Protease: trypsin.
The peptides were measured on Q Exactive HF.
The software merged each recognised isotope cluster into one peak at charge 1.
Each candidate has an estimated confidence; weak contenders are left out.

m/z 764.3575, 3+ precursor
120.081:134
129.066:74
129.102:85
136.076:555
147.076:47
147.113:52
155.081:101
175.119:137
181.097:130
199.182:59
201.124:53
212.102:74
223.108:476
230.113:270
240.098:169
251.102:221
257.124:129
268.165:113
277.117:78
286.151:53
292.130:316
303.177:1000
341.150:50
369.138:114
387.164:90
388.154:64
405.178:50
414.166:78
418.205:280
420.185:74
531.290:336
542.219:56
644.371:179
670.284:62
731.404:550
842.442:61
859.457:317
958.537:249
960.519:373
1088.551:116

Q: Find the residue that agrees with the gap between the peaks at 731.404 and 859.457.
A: The gap is 128.053, which matches glutamine (Q), residue mass 128.059.

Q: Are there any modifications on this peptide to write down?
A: The answer is no.

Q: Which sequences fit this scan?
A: SYYQQFEEQQTQSLLDQR (0.99)

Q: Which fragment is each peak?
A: y1 at 175.119; y2 at 303.177; y3 at 418.205; y4 at 531.290; y5 at 644.371; y6 at 731.404; y7 at 859.457; y8 at 960.519; b2 at 251.102; b3 at 414.166; b4 at 542.219; b5 at 670.284; y2-NH3 at 286.151; y7-NH3 at 842.442; a2 at 223.108; internal-SL at 201.124; internal-QT-H2O at 212.102; internal-QT at 230.113; internal-QQ at 257.124; internal-FE at 277.117; internal-YQ at 292.130; internal-QFE-H2O at 387.164; internal-QFE at 405.178; internal-YQQ at 420.185; F immonium at 120.081; Y immonium at 136.076

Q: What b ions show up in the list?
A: b2, b3, b4 and b5.

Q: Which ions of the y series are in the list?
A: y1, y2, y3, y4, y5, y6, y7 and y8.

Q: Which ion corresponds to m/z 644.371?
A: Identity of m/z 644.371: y5 - the last 5 residues (LLDQR), charge 1+.

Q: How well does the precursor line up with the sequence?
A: Error in ppm: +0.2 (calculated m/z 764.3573).